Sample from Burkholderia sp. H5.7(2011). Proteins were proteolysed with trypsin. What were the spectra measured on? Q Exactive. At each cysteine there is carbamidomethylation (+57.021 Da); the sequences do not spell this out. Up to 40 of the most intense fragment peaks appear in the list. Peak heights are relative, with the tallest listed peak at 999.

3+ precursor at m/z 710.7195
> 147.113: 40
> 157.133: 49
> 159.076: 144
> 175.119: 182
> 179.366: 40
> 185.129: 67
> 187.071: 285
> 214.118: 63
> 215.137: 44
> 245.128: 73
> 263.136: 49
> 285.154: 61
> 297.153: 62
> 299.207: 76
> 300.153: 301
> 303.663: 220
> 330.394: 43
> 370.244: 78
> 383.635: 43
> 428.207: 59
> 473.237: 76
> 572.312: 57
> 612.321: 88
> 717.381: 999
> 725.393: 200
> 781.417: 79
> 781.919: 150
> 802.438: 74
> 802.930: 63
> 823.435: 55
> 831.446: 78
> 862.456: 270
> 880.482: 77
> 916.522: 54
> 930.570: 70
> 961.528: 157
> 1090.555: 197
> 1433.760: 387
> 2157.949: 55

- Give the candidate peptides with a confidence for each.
  DAIAGVGIPFVEVHLSNVHR (99%)

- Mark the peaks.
  157.133 is internal-AI-CO, 159.076 is a2, 175.119 is y1, 185.129 is internal-AI, 187.071 is b2, 214.118 is internal-NV, 245.128 is internal-PF, 285.154 is internal-AGVG, 300.153 is b3, 428.207 is b5, 473.237 is internal-PFVE, 612.321 is y5, 717.381 is y12++, 725.393 is y6, 802.438 is y14++, 862.456 is y7, 880.482 is y16++, 961.528 is y8, 1090.555 is y9, 1433.760 is y12

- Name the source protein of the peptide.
  3-dehydroquinate dehydratase (aroQ, A0AA89CCU0, Burkholderia cepacia), residues 88 to 107.